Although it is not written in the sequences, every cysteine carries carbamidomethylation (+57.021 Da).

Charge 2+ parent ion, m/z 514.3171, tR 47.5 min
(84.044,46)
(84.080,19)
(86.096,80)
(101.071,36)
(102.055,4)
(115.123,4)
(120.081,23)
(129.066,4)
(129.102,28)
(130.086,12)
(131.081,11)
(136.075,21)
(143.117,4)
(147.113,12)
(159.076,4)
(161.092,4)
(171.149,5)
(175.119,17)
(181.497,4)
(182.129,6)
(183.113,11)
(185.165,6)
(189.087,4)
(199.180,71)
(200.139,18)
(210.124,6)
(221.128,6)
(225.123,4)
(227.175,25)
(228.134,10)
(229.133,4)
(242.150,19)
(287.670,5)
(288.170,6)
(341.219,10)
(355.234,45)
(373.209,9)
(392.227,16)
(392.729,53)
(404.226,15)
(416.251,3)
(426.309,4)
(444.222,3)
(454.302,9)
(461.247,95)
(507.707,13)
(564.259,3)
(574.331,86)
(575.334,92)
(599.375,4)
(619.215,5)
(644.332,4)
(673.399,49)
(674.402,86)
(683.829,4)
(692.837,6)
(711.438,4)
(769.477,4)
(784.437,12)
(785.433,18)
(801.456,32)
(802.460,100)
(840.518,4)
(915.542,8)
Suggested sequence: LLQVIGGTAR
Confidence: 0.99
Other candidates: -
Modifications: none; Formula: C45H82N14O13; Monoisotopic mass: 1026.6186 Da; Precursor error: +1.0 ppm; Matched intensity: 54%; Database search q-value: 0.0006; From protein: rRNA methyltransferase YlbH (KIW84_011972, A0A9D5BGG0); Location: 191-200; Organism: Pisum sativum; Observed mass: 1026.620 Da
Ion assignments: Imm-Q-NH3 = 84.04, Imm-L/I = 86.10, Imm-Q = 101.07, internal GT-CO = 131.08, internal GT = 159.08, y1 = 175.12, a2 = 199.18, internal QV-CO = 200.14, b2 = 227.18, internal QV = 228.13, y2-NH3 = 229.13, internal LQ = 242.15, y6++ = 287.67, internal LQV = 341.22, b3 = 355.23, y8-H2O++ = 392.23, y4 = 404.23, a4 = 426.31, y5-NH3 = 444.22, b4 = 454.30, y5 = 461.25, y6 = 574.33, y7 = 673.40, y8-NH3 = 784.44, y8 = 801.46

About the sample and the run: The sample was obtained from Lathyrus oleraceus. The sample: material: chloroplast membrane fraction; extract: sucrose gradient membrane fraction, in-gel tryptic digest. Digestion enzyme: trypsin. Run on Orbitrap Eclipse.